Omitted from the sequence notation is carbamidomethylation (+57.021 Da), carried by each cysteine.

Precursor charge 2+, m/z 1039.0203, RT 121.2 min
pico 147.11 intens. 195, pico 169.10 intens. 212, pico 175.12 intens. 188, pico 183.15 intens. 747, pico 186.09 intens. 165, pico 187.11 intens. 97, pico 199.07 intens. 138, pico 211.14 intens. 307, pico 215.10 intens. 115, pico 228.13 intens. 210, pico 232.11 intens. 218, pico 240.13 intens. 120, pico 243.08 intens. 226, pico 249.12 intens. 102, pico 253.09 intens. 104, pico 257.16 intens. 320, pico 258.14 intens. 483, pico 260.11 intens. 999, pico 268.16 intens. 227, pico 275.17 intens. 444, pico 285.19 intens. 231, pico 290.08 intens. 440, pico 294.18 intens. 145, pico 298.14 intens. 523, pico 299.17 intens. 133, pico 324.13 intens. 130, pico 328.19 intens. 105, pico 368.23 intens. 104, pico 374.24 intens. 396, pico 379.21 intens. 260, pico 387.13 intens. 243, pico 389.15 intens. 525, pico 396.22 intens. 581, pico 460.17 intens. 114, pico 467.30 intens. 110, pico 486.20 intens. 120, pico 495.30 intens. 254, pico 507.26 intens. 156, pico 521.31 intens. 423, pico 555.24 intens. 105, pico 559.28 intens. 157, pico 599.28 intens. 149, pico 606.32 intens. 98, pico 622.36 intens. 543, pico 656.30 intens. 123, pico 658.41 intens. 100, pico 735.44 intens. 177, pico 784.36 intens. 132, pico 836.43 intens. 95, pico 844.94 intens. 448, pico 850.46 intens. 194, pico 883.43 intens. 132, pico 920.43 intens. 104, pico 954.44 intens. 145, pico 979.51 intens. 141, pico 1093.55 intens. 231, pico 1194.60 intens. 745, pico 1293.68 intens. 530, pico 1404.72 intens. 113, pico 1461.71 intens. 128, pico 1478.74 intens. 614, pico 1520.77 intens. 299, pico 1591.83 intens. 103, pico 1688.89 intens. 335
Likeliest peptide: VCEPIGQVTNEDITFVQK - near certain
Modifications: only the fixed ones
Molecular formula: C90H145N23O31S
Theoretical neutral mass: 2076.0198 Da
Mass error: +3.0 ppm
Share of listed intensity explained: 74%
Bonds covered: 16 of 17
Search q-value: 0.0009
Protein's organism: Caenorhabditis elegans
Order not fixed by the main ion series: V1-C2
Peaks accounted for:
pico 147.11 intens. 195 y1+, pico 169.10 intens. 212 ?, pico 175.12 intens. 188 ?, pico 183.15 intens. 747 internal PI-CO, pico 186.09 intens. 165 internal GQ, pico 187.11 intens. 97 ?, pico 199.07 intens. 138 ?, pico 211.14 intens. 307 internal PI, pico 215.10 intens. 115 ?, pico 228.13 intens. 210 internal QV, pico 232.11 intens. 218 a2+, pico 240.13 intens. 120 ?, pico 243.08 intens. 226 ?, pico 249.12 intens. 102 internal TF, pico 253.09 intens. 104 ?, pico 257.16 intens. 320 y2-H2O+, pico 258.14 intens. 483 y2-NH3+, pico 260.11 intens. 999 b2+, pico 268.16 intens. 227 internal PIG, pico 275.17 intens. 444 y2+, pico 285.19 intens. 231 ?, pico 290.08 intens. 440 internal CE, pico 294.18 intens. 145 ?, pico 298.14 intens. 523 ?, pico 299.17 intens. 133 internal IGQ, pico 324.13 intens. 130 ?, pico 328.19 intens. 105 ?, pico 368.23 intens. 104 ?, pico 374.24 intens. 396 y3+, pico 379.21 intens. 260 ?, pico 387.13 intens. 243 internal CEP, pico 389.15 intens. 525 b3+, pico 396.22 intens. 581 internal PIGQ, pico 460.17 intens. 114 internal TNED, pico 467.30 intens. 110 ?, pico 486.20 intens. 120 b4+, pico 495.30 intens. 254 ?, pico 507.26 intens. 156 ?, pico 521.31 intens. 423 y4+, pico 555.24 intens. 105 ?, pico 559.28 intens. 157 ?, pico 599.28 intens. 149 b5+, pico 606.32 intens. 98 ?, pico 622.36 intens. 543 y5+, pico 656.30 intens. 123 b6+, pico 658.41 intens. 100 ?, pico 735.44 intens. 177 y6+, pico 784.36 intens. 132 b7+, pico 836.43 intens. 95 y15-NH3++, pico 844.94 intens. 448 y15++, pico 850.46 intens. 194 y7+, pico 883.43 intens. 132 b8+, pico 920.43 intens. 104 ?, pico 954.44 intens. 145 ?, pico 979.51 intens. 141 y8+, pico 1093.55 intens. 231 y9+, pico 1194.60 intens. 745 y10+, pico 1293.68 intens. 530 y11+, pico 1404.72 intens. 113 ?, pico 1461.71 intens. 128 y13-NH3+, pico 1478.74 intens. 614 y13+, pico 1520.77 intens. 299 ?, pico 1591.83 intens. 103 y14+, pico 1688.89 intens. 335 y15+

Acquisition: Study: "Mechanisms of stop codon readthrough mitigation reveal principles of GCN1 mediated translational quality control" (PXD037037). Species in the dataset: Caenorhabditis elegans and Homo sapiens. Digestion of the proteins employed trypsin. Data were collected with HCD fragmentation on Q Exactive HF.